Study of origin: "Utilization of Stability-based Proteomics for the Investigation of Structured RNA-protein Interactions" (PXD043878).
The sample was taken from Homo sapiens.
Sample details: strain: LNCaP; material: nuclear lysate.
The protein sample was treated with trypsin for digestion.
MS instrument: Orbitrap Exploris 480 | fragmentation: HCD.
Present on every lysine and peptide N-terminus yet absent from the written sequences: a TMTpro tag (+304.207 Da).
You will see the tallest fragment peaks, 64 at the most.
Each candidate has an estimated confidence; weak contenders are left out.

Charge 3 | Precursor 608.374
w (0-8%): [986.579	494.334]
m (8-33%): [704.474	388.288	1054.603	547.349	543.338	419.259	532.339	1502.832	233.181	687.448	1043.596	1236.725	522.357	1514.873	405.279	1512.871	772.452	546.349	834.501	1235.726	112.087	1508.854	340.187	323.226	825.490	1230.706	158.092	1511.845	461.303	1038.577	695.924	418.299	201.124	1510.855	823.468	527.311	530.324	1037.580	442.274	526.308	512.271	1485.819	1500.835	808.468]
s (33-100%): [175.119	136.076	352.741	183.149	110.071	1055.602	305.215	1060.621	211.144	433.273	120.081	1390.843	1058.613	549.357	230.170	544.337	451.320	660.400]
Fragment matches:
175.119 → y(1)
305.215 → cleaved tag
433.273 → b(1)
1390.843 → y(9)
405.279 → a(1)
772.452 → b(4)
112.087 → imm. R-NH3
825.490 → y(4)
158.092 → y(1)-NH3
695.924 → y(9)^2
530.324 → b(2)
808.468 → y(4)-NH3
Best candidate: QPIELLSMKR (very high)
Modifications: only the fixed ones; Formula: C69[13C]14H145N17[15N]4O21S; Theoretical neutral mass: 1822.0996 Da; Backbone bonds with an ion: 5 of 9; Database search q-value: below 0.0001; From protein: Pre-mRNA-splicing factor SPF27 (BCAS2, O75934); Residues: 77-86; Protein's organism: Homo sapiens; Residues whose order the peaks leave open: I3-E4, S7-K9